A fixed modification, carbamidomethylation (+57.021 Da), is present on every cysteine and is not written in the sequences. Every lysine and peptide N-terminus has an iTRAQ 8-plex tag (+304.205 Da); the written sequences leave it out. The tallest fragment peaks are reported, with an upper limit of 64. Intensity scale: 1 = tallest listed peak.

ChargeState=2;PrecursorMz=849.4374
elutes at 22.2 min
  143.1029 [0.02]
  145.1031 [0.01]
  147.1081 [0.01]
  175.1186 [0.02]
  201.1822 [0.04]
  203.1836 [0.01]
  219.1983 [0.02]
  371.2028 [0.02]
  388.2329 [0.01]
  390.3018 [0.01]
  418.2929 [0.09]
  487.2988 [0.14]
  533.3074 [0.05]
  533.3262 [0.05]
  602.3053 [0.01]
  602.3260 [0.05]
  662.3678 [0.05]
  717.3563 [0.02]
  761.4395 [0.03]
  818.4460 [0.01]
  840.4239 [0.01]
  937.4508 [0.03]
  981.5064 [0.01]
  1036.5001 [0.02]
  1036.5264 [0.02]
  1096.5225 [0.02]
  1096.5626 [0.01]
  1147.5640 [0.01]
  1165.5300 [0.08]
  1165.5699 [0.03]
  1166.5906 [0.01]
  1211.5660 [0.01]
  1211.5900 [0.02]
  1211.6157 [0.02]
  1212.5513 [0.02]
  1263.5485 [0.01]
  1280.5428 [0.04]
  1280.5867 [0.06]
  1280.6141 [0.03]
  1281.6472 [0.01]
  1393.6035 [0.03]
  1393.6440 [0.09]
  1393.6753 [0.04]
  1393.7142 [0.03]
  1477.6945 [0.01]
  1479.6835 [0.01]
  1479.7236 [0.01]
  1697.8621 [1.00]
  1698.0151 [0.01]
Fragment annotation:
175.12 y1
388.23 y4
487.30 y5
602.33 y6
717.36 y7
937.45 y9
1036.50 y10
1165.53 y11
1280.59 y12
418.29 b1
533.33 b2
662.37 b3
761.44 b4
818.45 b5
981.51 b6
1096.56 b7
1211.57 b8
371.20 y4-NH3
1263.55 y12-NH3
390.30 a1
840.42 precursor-H2O^2
1697.86 precursor
ID: LDEVGYDDVGGVR [secure]
Molecular formula: C66[13C]7H116N19[15N]O26
Error: +1.6 ppm
Matched intensity: 73%
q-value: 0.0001
Order not fixed by the main ion series: G10-V12

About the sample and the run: Sample source (organism): Arachis hypogaea. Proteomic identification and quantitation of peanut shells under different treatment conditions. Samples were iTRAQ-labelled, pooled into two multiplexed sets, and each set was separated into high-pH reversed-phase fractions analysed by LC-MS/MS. Recorded for this sample: run type: fraction series; material: shell; extract: high-pH reversed-phase peptide fraction; itraq channels: mixed treatment conditions. Cleaved with trypsin. The instrument was TripleTOF 5600.